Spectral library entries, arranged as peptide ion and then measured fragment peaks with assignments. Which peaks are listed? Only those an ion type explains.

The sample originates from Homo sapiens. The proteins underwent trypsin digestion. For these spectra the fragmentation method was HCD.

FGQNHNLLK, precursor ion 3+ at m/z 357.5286
110.072 (5) Imm-H
120.081 (100) Imm-F
129.102 (23) y1-H2O
130.086 (18) y1-NH3
147.112 (18) y1
177.101 (2) a2
186.086 (5) internal-GQ
252.108 (4) internal-NH
260.196 (6) y2
369.715 (4) y6^2
425.234 (4) y7-NH3^2
462.256 (12) y8^2
487.323 (4) y4
624.379 (3) y5
721.402 (4) y6-NH3
738.426 (5) y6
Reliability: secure, 99%

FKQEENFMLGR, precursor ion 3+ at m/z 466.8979
120.081 (76) Imm-F
158.092 (11) y1-NH3
175.118 (33) y1
215.114 (12) y2-NH3
232.140 (32) y2
240.097 (4) internal-QE-H2O
258.108 (3) internal-QE
276.170 (6) b2
328.197 (9) y3-NH3
345.223 (100) y3
380.168 (3) b6-NH3^2
387.150 (3) internal-QEE
404.228 (4) b3
476.264 (65) y4
623.332 (19) y5
662.315 (4) b5
737.374 (5) y6
759.328 (6) b6-NH3
776.354 (5) b6
Reliability: secure, 98%